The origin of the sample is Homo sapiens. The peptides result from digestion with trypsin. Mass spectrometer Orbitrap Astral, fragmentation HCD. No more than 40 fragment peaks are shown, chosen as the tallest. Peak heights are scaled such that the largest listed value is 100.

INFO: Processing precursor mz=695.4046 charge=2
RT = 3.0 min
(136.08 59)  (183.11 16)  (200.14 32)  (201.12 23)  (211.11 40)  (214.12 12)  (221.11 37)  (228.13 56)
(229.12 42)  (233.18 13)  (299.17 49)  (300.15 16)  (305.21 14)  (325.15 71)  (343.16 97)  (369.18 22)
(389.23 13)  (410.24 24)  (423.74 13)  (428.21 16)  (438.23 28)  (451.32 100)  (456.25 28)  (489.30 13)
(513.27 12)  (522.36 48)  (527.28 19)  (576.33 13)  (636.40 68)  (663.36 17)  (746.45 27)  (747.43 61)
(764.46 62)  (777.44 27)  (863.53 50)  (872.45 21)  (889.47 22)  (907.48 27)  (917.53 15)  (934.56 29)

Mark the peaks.
- 451.32: y1+ +K[+304.2071]
- 522.36: y2+ +A
- 636.40: y3+ +N
- 764.46: y4+ +Q
- 863.53: y5+ +V
- 934.56: y6+ +A
- 229.12: b2+ +EV
- 343.16: b3+ +N
- 456.25: b4+ +L
- 527.28: b5+ +A
- 746.45: y4-H2O+
- 747.43: y4-NH3+
- 917.53: y6-NH3+
- 211.11: b2-H2O+
- 325.15: b3-H2O+
- 438.23: b4-H2O+
- 201.12: a2+
- 200.14: internal NL-CO
- 214.12: internal VN
- 228.13: internal NL
- 299.17: internal NLA
- 305.21: cleaved tag

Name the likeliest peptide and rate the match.
EVNLAVQNAK[+304.2071] (confident, 99%)

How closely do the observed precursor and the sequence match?
The calculated value is m/z 695.4047, and the resulting error is -0.1 ppm.

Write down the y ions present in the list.
y1, y2, y3, y4, y5 and y6.

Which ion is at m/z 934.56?
m/z 934.56 represents y6+, namely the last 6 residues (AVQNAK), charge 1+.